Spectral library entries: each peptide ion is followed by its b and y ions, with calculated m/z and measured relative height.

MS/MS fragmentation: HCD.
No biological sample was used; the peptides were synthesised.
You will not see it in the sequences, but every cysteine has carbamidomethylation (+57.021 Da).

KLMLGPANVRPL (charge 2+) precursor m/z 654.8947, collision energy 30
132.102 6 y1
229.155 14 y2
242.186 19 b2
373.227 24 b3
383.732 5 y7^2+
385.256 6 y3
412.243 6 y8^2+
468.785 4 y9^2+
486.311 28 b4
534.305 6 y10^2+
540.821 14 b10^2+
543.332 17 b5
589.347 1 b11^2+
590.847 2 y11^2+
598.367 12 y5
669.404 3 y6
711.422 2 b7
766.457 52 y7
823.478 100 y8
825.465 1 b8
924.534 2 b9
936.562 47 y9
1067.603 55 y10
1080.635 2 b10
1180.687 20 y11

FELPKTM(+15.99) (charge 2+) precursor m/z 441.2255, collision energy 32
166.053 23 y1
246.628 7 y4^2+
267.101 28 y2
277.118 67 b2
308.179 2 b5^2+
395.196 15 y3
492.249 100 y4
605.333 44 y5
734.375 8 y6

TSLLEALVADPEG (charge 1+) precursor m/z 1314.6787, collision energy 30
302.135 45 y3
302.171 20 b3
415.255 20 b4
417.162 9 y4
544.298 15 b5
615.335 100 b6
728.419 58 b7
827.487 26 b8

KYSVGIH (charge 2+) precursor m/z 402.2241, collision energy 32
156.077 100 y1
269.161 8 y2
292.166 3 b2
326.182 19 y3
379.198 2 b3
425.251 9 y4
512.283 24 y5
535.287 2 b5
648.372 2 b6
675.346 18 y6

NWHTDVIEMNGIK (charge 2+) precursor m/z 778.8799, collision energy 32
147.113 35 y1
260.197 5 y2
301.130 12 b2
317.218 13 y3
431.261 19 y4
438.188 42 b3
452.252 5 y8^2+
539.236 8 b4
562.302 26 y5
563.753 4 b9^2+
628.819 100 y11^2+
649.285 7 b11^2+
654.263 9 b5
691.344 22 y6
721.858 9 y12^2+
753.331 15 b6
804.428 29 y7
866.416 10 b7
903.497 22 y8
995.458 17 b8
1018.524 45 y9
1119.571 88 y10
1256.630 36 y11
1297.563 11 b11

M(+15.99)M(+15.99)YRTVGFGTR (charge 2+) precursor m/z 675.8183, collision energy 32
175.119 100 y1
276.167 12 y2
295.078 15 b2
333.188 24 y3
447.251 12 y8^2+
480.257 12 y4
528.783 53 y9^2+
537.278 76 y5
602.301 18 y10^2+
737.394 85 y7
871.380 9 b7
1075.470 12 b9
1176.518 12 b10